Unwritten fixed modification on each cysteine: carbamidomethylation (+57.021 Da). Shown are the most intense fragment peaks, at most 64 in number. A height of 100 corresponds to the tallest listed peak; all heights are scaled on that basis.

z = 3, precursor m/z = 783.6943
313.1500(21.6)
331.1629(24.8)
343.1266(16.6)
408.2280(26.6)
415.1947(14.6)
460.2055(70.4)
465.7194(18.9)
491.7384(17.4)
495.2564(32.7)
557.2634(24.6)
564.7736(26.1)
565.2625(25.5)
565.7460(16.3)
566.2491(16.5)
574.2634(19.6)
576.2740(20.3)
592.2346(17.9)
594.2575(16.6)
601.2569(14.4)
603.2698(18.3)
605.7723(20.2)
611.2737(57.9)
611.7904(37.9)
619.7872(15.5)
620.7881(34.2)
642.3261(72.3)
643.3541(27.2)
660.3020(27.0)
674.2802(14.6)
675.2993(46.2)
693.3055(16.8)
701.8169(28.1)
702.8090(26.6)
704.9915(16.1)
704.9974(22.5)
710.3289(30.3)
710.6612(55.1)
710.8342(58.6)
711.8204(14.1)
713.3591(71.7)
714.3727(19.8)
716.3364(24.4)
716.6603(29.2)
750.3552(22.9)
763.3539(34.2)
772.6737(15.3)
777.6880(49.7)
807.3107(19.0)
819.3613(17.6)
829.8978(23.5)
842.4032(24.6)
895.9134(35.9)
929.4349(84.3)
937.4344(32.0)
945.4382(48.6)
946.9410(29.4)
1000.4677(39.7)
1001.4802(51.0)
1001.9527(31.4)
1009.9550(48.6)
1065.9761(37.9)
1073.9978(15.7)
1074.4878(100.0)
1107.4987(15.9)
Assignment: TTQETMDKTANQASEAFSGFGK (0.99)
Molecular formula: C98H153N27O38S | Mass error: +0.9 ppm | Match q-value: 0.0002 | Precursor neutral mass: 2348.061 Da | Order taken from the database: T5-D7, K8-A10, G19-K22
Ions assigned:
| m/z | ion |
|---|---|
| 313.1500 | b3-H2O |
| 331.1629 | b3 |
| 408.2280 | y4 |
| 415.1947 | int(TANQ) |
| 460.2055 | b4 |
| 491.7384 | y10-H2O 2+ |
| 495.2564 | y5 |
| 564.7736 | y11 2+ |
| 611.2737 | b11 2+ |
| 642.3261 | y6 |
| 674.2802 | b6-H2O |
| 675.2993 | b12 2+ |
| 701.8169 | b13-H2O 2+ |
| 710.8342 | b13 2+ |
| 713.3591 | y7 |
| 763.3539 | y15-NH3 2+ |
| 777.6880 | precursor-H2O 3+ |
| 807.3107 | b7 |
| 842.4032 | y8 |
| 929.4349 | y9 |
| 945.4382 | y18 2+ |
| 1000.4677 | y10 |
| 1009.9550 | y19 2+ |
| 1073.9978 | y20 2+ |
| 1107.4987 | b10 |

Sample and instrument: Organism(s): Ovis aries. Proteins were digested with trypsin. Instrument = timsTOF Pro.